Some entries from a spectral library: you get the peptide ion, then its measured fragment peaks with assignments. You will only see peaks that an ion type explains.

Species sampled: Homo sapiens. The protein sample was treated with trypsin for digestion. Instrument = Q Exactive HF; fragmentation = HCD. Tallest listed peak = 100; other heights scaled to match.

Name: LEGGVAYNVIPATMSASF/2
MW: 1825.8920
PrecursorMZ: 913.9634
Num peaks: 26
136.076 38 Y immonium
166.087 41 y(1)
215.142 21 a(2)
228.136 59 int(GVA)
235.112 26 y(2)-H2O
243.138 37 b(2)
252.137 62 int(PAT-H2O)
253.120 65 y(2)
270.147 73 int(PAT)
343.163 93 int(EGGV)
357.178 22 b(4)
401.188 23 int(PATM)
428.251 25 a(5)
448.222 39 int(VAYN)
456.243 23 b(5)
527.280 31 b(6)
690.337 23 b(7)
787.380 25 b(8)-NH3
793.368 31 y(8)-H2O
804.399 29 b(8)
811.372 100 y(8)
886.433 38 b(9)-NH3
903.472 78 b(9)
924.441 20 y(9)
999.518 27 b(10)-NH3
1016.548 75 b(10)
Assignment confidence: 99%